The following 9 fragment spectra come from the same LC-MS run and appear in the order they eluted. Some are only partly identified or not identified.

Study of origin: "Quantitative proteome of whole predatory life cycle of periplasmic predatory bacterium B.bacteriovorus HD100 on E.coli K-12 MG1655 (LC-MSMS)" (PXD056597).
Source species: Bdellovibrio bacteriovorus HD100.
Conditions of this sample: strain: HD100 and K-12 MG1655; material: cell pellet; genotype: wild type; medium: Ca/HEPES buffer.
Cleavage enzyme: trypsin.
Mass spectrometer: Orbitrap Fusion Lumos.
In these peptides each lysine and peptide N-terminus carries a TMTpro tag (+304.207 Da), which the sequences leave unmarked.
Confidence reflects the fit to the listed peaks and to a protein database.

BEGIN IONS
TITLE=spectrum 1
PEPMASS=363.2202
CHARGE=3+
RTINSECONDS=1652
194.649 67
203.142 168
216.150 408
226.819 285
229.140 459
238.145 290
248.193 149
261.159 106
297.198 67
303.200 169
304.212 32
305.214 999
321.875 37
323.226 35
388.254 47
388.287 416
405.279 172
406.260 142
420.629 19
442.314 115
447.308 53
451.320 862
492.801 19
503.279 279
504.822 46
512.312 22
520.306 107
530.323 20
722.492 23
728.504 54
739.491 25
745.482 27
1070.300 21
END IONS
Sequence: unknown

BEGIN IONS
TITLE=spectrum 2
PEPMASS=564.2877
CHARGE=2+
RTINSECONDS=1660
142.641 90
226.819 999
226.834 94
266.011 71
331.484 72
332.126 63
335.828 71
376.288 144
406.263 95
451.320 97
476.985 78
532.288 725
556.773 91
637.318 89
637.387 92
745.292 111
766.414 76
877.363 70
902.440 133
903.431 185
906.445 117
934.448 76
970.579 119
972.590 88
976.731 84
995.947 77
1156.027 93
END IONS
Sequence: not identified

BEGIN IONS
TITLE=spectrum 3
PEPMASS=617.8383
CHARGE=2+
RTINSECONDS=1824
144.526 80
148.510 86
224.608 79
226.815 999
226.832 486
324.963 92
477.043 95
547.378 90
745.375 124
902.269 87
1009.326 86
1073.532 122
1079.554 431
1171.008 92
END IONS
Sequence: none found

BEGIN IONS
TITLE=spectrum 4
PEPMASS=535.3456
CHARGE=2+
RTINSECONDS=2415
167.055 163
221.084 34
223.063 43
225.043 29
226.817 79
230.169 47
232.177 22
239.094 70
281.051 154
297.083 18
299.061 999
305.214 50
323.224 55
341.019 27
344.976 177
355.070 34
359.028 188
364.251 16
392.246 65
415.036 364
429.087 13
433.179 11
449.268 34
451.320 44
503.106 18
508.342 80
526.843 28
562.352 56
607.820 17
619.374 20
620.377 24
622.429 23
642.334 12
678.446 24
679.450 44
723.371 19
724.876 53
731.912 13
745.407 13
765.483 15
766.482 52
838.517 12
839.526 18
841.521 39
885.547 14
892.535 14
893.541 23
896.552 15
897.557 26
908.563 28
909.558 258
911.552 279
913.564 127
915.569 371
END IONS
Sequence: unknown

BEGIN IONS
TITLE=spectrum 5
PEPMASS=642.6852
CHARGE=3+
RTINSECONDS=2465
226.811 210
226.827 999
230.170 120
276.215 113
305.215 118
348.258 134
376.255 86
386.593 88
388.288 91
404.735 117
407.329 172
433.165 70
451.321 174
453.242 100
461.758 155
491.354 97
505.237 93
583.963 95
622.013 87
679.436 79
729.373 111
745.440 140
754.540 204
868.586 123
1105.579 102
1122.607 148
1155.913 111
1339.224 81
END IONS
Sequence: none found

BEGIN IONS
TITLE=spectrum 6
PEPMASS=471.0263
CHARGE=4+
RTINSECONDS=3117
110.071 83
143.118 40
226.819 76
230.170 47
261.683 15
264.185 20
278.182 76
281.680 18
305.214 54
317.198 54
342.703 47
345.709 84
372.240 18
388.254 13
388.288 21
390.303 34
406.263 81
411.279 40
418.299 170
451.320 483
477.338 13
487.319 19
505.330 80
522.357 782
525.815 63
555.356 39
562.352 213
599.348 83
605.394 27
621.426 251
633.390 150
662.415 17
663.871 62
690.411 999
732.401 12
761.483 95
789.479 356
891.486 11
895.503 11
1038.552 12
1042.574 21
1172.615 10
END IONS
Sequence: no peptide assigned

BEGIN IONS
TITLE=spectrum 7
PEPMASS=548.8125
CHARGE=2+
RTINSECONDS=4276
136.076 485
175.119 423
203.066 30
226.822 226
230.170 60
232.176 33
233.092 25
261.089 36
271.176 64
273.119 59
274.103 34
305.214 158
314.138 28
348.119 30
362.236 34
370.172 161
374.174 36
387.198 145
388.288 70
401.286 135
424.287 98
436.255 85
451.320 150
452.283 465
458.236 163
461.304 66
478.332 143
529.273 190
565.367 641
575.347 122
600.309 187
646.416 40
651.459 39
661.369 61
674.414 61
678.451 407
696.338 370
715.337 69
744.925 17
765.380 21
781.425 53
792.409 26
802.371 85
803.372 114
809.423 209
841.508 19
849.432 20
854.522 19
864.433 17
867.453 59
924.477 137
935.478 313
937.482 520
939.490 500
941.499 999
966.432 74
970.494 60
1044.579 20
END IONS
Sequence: no confident match
A peptide near this m/z would explain some peaks: FIIYSDAAAPDR (3+, m/z 548.30): 175.119 -> y1+ | 387.198 -> y3+ | 458.236 -> y4+ | 529.273 -> y5+ | 565.367 -> b2+ | 600.309 -> y6+ | 678.451 -> b3+ | 715.337 -> y7+ | 802.371 -> y8+ | 841.508 -> b4+

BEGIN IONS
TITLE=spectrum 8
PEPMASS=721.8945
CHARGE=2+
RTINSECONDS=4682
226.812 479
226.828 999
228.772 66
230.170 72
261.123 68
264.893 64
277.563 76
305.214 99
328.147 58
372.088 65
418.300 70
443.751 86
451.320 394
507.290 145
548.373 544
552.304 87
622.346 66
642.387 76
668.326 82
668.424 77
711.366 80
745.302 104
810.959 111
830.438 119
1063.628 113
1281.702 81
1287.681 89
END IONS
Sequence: unassigned

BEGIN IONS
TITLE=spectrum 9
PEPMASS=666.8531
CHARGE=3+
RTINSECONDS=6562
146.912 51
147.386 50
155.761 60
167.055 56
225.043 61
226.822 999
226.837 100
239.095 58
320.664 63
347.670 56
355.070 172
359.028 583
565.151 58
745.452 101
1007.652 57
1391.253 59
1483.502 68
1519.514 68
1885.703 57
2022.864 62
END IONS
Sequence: none found